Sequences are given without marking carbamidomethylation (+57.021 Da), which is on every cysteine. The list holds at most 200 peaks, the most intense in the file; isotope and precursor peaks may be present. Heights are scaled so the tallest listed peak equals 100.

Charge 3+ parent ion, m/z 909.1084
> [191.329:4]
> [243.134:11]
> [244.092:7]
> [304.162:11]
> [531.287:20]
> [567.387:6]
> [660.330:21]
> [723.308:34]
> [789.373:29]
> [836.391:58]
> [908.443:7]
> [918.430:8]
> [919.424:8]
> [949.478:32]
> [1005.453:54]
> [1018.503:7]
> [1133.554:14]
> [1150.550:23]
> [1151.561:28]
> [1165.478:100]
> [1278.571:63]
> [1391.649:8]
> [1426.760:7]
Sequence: NNEHLDILSNIAIICSEEENIER
Est. probability: 99%
Chemical formula: C113H185N33O43S | Calculated monoisotopic mass: 2724.3025 Da | Precursor error: +0.3 ppm | Intensity explained: 92% | Measured neutral mass: 2724.303 Da
Peaks accounted for:
int(IE) 243.134
int(NE) 244.092
y2 304.162
y4 531.287
y5 660.330
b6 723.308
y6 789.373
b7 836.391
y7 918.430
b8 949.478
y8 1005.453
b9-H2O 1018.503
b10 1150.550
b10 M+1 1151.561
y9 1165.478
y10 1278.571
y11 1391.649

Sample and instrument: Sample details: organism: Bacillus sp. The peptides come from proteins digested with trypsin.